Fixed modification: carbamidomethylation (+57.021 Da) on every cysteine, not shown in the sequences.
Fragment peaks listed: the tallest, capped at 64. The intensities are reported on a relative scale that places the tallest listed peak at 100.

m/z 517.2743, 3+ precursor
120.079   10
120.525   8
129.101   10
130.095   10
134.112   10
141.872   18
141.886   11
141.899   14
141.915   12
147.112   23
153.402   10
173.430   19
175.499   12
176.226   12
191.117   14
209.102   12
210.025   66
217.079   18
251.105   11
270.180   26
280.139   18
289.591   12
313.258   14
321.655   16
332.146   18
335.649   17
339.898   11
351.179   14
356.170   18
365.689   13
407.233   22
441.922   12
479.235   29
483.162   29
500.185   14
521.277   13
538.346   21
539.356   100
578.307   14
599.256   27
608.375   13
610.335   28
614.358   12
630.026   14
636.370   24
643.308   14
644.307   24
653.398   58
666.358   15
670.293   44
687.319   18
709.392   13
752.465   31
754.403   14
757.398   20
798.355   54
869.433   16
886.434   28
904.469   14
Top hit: AFHNEAQVNPER(+6.02)K(+4.03)
Chance of being right: 99%
Mods: a heavy SILAC label on R12 and a SILAC label on K13; Formula: C60[13C]6H98[2H]4N22O21; Intensity explained: 38%; Bonds covered: 8 of 12; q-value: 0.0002; From protein: T-complex protein 1 subunit alpha (TCP1, P17987); Stretches of unproven order: A1-F2, N4-E5, P10-E11, R12-K13
Peak annotations: 120.08 (immonium F), 134.11 (y_1-17), 191.12 (a_2), 270.18 (y_4(2+)), 313.26 (y_2), 335.65 (b_6(2+)), 356.17 (b_3), 539.36 (y_4), 599.26 (b_5), 636.37 (y_5-17), 653.40 (y_5), 666.36 (y_11(2+)), 670.29 (b_6), 752.47 (y_6), 798.36 (b_7)

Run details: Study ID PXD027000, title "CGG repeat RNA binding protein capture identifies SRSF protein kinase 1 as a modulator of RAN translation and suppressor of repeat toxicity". Source organism: Homo sapiens. Experimental condition: strain: HEK293T; material: cells; extract: FLAG pull-down of PP7-tagged RNA. The proteins were cleaved with trypsin. Acquisition details: instrument Orbitrap Fusion, fragmentation HCD.